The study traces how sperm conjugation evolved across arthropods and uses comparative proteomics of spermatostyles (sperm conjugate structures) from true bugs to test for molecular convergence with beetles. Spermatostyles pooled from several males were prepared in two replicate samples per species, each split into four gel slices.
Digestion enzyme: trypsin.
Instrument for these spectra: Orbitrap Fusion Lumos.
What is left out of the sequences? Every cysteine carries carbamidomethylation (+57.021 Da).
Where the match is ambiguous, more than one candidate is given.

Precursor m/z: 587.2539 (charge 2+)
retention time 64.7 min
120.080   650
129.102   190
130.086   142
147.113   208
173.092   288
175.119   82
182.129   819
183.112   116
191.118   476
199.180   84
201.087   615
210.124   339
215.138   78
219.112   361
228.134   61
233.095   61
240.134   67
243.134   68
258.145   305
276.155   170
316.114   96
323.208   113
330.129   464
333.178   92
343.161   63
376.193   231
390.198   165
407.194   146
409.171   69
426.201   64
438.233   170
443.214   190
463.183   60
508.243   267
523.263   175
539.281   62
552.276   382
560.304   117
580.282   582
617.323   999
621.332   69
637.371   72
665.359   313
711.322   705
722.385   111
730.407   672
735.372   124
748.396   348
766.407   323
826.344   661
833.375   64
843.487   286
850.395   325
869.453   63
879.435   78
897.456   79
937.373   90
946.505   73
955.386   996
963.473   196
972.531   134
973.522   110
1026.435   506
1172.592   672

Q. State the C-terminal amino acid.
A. R (arginine).

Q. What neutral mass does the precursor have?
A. By the relation M = (m/z − 1.00728) × 2, M is 1172.493 Da.

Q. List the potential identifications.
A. FAEDMGFGGSR (0.99)

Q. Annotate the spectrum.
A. 955.386 y9; 711.322 y7; 826.344 y8; 120.080 imm. F; 580.282 y6; 1026.435 y10; 191.118 a2; 219.112 b2; 376.193 y4; 523.263 y5; 316.114 internal-AED; 937.373 y9-18; 175.119 y1; 463.183 b4
Looks chimeric with: AEELIGGLGGEK/2 at m/z 586.81, with 147.113 y1; 201.087 b2; 276.155 y2; 330.129 b3; 333.178 y3; 390.198 y4; 443.214 b4; 560.304 y6; 617.323 y7; 730.407 y8; 843.487 y9; 972.531 y10